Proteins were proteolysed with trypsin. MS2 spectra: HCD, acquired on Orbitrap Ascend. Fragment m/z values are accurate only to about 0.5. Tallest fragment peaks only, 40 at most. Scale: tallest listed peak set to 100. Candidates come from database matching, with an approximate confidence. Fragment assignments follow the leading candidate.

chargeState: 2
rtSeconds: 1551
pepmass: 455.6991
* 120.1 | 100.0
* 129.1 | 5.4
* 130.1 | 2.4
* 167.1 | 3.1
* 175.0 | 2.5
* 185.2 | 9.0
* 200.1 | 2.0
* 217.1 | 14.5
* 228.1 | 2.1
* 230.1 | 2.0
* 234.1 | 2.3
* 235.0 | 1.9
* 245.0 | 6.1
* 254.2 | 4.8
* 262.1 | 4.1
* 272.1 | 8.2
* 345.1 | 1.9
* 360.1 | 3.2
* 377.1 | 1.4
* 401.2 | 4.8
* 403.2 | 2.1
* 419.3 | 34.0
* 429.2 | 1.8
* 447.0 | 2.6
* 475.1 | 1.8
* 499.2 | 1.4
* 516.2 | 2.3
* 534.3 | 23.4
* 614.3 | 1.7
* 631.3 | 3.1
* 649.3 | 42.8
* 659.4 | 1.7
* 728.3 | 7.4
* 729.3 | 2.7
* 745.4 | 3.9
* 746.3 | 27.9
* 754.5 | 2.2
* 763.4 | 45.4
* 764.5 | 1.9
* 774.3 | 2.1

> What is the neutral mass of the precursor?
In daltons, 909.384, from (m/z − 1.00728) × 2.

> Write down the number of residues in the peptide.
7 residues in total.

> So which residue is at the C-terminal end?
R, arginine.

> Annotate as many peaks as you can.
185.2: y1 +R(+10) | 272.1: y2 +S | 419.3: y3 +F | 534.3: y4 +D | 649.3: y5 +D | 763.4: y6 +N | 262.1: b2 +FN | 167.1: y1-18 | 254.2: y2-18 | 401.2: y3-18 | 516.2: y4-18 | 631.3: y5-18 | 745.4: y6-18 | 746.3: y6-17 | 245.0: b2-17 | 360.1: b3-17 | 234.1: a2 | 764.5: y6+i

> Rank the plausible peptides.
{"FNDDFSR(+10)": "very strong"}

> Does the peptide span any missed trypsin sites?
It has none.

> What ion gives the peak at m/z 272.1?
At m/z 272.1: y2, corresponding to the last 2 residues (SR), charge 1+.